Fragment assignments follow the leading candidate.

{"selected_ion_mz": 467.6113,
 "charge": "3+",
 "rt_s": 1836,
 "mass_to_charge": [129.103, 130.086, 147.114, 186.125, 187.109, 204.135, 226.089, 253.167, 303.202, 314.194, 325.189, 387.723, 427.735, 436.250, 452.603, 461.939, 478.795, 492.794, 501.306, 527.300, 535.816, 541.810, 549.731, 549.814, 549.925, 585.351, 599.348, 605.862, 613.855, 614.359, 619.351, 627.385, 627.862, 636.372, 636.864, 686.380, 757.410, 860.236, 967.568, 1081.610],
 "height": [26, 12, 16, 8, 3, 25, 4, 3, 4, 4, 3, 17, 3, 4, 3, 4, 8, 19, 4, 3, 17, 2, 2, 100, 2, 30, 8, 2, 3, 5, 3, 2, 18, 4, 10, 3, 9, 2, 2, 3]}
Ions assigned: y1-18 (129.103), y1-17 (130.086), y1 (147.114), y2-18 (186.125), y2-17 (187.109), y2 (204.135), b2-17 (253.167), y3 (303.202), y6^2 (314.194), PLN internal (325.189), b7^2 (387.723), b8-17^2 (427.735), b8^2 (436.250), precursor-17^3 (461.939), b9^2 (492.794), b10^2 (549.814), b11^2 (599.348), b12-17^2 (619.351), y6 (627.385), b12^2 (627.862), b6-17 (686.380), b7-17 (757.410)
First choice: LRYRGGAPLNVGK - 99%
Calculated monoisotopic mass: 1399.8048 Da | Precursor mass error: +5.2 ppm | Bond coverage: 6 of 12 | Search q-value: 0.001 | Protein match: Collagen alpha-3(VI) chain isoform X2 (COL6A3, A0A6J0UD58) | Protein positions: 1510-1522 | Organism: Pogona vitticeps | Precursor neutral mass: 1399.812 Da | Residues whose order the peaks leave open: L1-A7

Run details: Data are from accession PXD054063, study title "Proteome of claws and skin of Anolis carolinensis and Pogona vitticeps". The study covers Anolis carolinensis and Pogona vitticeps. Sample details: material: back skin. For digestion, trypsin was used. The fragmentation method was HCD, and the measurements were made on Orbitrap Exploris 480.